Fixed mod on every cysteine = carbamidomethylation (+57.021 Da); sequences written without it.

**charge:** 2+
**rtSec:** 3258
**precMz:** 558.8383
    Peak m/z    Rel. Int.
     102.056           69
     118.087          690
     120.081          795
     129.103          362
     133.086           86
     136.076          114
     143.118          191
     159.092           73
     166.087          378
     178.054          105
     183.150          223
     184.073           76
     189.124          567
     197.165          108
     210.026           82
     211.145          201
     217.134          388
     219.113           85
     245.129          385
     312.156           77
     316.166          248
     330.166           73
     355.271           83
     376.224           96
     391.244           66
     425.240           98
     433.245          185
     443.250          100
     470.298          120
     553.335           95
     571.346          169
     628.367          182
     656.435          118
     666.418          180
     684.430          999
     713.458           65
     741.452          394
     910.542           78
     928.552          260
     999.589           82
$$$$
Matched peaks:
118.087,y1
189.124,y2
433.245,y4
355.271,b3
470.298,b4
571.346,b5
684.430,b6
391.244,b7++
928.552,b8
999.589,b9
553.335,b5-H2O
666.418,b6-H2O
910.542,b8-H2O
656.435,a6
183.150,int(LP-CO)
211.145,int(LP)
217.134,int(PF-CO)
219.113,int(FA)
245.129,int(PF)
312.156,int(LDT-H2O)
316.166,int(PFA)
330.166,int(LDT)
443.250,int(LLDT)
120.081,imm(F)
Best candidate: KLLDTLPFAV
Assignment confidence: almost certain
Close rivals: none in contention
Mods: none
Elemental formula: C54H89N11O14
Precursor error: +2.7 ppm
Intensity explained: 72%
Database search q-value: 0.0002
Measured neutral mass: 1115.662 Da

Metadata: The material is from Macrostomum lignano. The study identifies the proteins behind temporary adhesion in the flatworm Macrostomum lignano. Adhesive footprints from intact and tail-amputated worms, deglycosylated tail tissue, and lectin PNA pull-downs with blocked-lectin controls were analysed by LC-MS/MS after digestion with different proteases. The sample: strain: DV1; material: tail tissue; extract: deglycosylated. Enzyme: Lys-N. Fragmentation: HCD; instrument: Q Exactive.